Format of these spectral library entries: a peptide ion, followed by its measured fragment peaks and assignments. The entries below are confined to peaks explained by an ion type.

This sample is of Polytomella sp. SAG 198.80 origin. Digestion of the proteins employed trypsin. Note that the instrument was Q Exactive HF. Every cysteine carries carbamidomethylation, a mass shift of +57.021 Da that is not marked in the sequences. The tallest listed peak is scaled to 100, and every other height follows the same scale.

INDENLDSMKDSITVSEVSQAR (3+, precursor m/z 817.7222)
461.243 12 y4
560.311 18 y5
569.223 4 b5-17
586.243 5 b5
689.354 20 y6
776.385 100 y7
875.453 46 y8
976.501 98 y9
990.477 9 y18^2+
1055.004 9 y19^2+
1089.584 10 y10
1112.515 16 y20^2+
1161.019 9 y21-17^2+
1169.536 20 y21^2+
1291.640 56 y12
1345.540 10 b12-17
1362.582 18 b12
1419.738 26 y13
How sure: 99%

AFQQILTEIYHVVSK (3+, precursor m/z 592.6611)
120.081 19 F immonium
191.117 22 a2
219.112 4 b2
231.097 4 TE internal
234.145 7 y2
257.124 5 QQ internal
276.133 5 FQ internal
333.211 15 y3
344.183 3 LTE internal
347.171 5 b3
400.199 9 YHV internal
414.213 7 IYH internal
432.282 8 y4
513.281 11 IYHV internal
538.292 11 y9^2+
569.344 28 y5
588.320 9 b5
732.408 52 y6
845.480 35 y7
974.513 34 y8
1075.567 100 y9
1188.650 33 y10
How sure: 99%

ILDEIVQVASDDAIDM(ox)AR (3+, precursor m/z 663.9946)
329.191 11 y3-64
358.158 25 LDE internal
444.217 24 y4-64
457.226 13 DEIV internal
471.243 36 b4
491.193 12 y4-17
508.215 42 y4
557.301 25 y5-64
621.298 39 y5
628.339 36 y6-64
683.395 23 b6
692.336 33 y6
743.364 37 y7-64
807.359 27 y7
811.450 32 b7
858.385 31 y8-64
922.391 28 y8
945.422 100 y9-64
1009.423 64 y9
1016.458 69 y10-64
1080.457 54 y10
1115.528 28 y11-64
1179.525 21 y11
How sure: 99%